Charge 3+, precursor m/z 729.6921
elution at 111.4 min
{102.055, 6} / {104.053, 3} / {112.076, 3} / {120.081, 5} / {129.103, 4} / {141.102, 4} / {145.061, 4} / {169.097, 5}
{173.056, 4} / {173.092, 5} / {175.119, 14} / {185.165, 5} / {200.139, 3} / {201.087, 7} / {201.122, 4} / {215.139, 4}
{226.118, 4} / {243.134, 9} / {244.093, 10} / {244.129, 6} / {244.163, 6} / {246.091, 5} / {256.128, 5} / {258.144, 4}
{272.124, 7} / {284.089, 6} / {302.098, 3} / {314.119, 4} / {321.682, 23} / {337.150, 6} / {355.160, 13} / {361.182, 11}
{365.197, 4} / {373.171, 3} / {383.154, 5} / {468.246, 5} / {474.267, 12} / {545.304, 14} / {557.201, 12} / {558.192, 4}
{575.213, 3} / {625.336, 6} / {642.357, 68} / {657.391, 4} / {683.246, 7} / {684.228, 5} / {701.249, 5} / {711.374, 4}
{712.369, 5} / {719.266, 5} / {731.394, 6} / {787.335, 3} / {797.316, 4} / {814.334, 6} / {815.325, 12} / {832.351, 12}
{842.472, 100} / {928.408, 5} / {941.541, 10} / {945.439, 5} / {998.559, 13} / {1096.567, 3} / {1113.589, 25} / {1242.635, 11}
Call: EAMNESGLLEN[Deamidated]GVISPALGER (prob. 99%)
Modifications: deamidation on N11
Calculated mass: 2186.0525 Da
Precursor mass error: +0.9 ppm
Share of listed intensity explained: 84%
Bond coverage: 15 of 20
Protein: 3-oxoacyl-[acyl-carrier-protein] synthase 2 (fabF, A0AAI8MLC1)
Location: 82-102
Neutral mass: 2186.054 Da
Fragment ions:
y1 175.119
y3 361.182
y4 474.267
y5 545.304
y6 642.357
y6++ 321.682
y7++ 365.197
y8 842.472
y9 941.541
y10 998.559
y11 1113.589
y12 1242.635
b2 201.087
b5 575.213
b7 719.266
b8 832.351
b9 945.439
y6-NH3 625.336
y7-H2O 711.374
y7-NH3 712.369
y11-NH3 1096.567
b3-H2O 314.119
b5-H2O 557.201
b5-NH3 558.192
b7-H2O 701.249
b8-H2O 814.334
b8-NH3 815.325
b9-NH3 928.408
a1 102.055
a2 173.092
int PA-CO 141.102
int SG 145.061
int PA 169.097
int N[Deamidated]G 173.056
int IS 201.122
int LE-CO 215.139
int LE 243.134
int NE 244.093
int MN 246.091
int SPA 256.128
int SGL 258.144
int N[Deamidated]GV 272.124
int EN[Deamidated]G-H2O 284.089
int EN[Deamidated]G 302.098
int PALGE 468.246
immonium M 104.053

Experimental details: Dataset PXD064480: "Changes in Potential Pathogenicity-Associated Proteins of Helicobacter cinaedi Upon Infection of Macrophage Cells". Derived from Helicobacter cinaedi CCUG 18818 = ATCC BAA-847. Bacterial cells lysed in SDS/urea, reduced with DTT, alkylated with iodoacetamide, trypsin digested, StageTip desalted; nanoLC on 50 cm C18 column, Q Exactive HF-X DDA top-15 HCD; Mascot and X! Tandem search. Sample conditions: strain: ATCC BAA-847. Proteins were cut into peptides with trypsin.